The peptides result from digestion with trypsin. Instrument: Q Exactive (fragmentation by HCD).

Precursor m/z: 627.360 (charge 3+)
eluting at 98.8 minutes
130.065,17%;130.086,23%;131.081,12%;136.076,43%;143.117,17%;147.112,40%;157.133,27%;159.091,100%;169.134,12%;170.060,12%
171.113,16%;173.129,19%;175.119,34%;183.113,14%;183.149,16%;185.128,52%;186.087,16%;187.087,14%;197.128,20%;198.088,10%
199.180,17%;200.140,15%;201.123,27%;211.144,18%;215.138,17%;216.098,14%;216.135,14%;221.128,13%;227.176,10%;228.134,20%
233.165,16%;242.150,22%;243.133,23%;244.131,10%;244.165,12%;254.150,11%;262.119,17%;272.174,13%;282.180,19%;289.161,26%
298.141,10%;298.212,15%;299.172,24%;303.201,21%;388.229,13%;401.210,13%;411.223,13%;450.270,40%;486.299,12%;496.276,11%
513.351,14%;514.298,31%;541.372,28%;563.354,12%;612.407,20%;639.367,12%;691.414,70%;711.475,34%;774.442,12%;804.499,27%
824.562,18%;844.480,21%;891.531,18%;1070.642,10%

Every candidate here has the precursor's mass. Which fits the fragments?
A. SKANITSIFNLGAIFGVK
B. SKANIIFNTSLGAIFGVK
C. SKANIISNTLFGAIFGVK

B. Matched b and y ions by option: 10 for A, 12 for B and 9 for C.

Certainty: high, 99%
Peak labels:
691.414: y7
147.112: y1
450.270: y4
514.298: b5
804.499: y8
299.172: int ANI
130.086: y1-NH3
242.150: int LGA
303.201: y3
282.180: y5++
891.531: y9
216.135: b2
401.210: b4
486.299: a5
774.442: b7
563.354: y5